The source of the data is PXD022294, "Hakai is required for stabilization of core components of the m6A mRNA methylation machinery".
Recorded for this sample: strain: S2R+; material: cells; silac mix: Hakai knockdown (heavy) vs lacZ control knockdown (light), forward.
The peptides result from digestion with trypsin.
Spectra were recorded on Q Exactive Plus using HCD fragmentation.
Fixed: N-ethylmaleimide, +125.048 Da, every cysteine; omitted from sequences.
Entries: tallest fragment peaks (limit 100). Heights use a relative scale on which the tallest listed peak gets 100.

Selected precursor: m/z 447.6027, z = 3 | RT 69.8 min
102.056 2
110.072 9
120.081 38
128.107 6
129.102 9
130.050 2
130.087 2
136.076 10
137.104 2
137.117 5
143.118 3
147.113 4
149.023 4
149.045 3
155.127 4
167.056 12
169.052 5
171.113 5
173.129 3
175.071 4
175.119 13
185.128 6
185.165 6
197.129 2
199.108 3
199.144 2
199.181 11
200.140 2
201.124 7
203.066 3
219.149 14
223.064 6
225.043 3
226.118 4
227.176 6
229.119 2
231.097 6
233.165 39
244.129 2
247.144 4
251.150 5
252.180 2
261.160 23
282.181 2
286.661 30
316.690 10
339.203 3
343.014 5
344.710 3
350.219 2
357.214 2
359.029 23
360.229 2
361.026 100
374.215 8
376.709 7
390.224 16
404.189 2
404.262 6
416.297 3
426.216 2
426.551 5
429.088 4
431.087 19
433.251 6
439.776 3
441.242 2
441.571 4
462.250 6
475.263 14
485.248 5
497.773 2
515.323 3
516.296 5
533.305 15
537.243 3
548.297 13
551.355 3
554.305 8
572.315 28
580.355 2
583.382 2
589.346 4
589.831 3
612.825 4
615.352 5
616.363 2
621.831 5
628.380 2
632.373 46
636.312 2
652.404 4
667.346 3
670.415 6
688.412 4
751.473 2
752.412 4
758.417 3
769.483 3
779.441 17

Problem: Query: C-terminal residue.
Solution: Arginine, R.

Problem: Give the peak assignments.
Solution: y1 = 175.119, y3 = 374.215, y4 = 475.263, y5 = 572.315, y5^2 = 286.661, y7 = 758.417, b2 = 227.176, b5 = 583.382, b6 = 670.415, b7 = 769.483, y5-18 = 554.305, b6-18 = 652.404, b7-18 = 751.473, a2 = 199.181

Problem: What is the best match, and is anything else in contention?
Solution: LLDKLSVPTAQR (near certain, 99%)

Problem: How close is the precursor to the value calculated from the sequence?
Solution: The theoretical value, m/z 447.6014, yields a relative error of +2.9 ppm.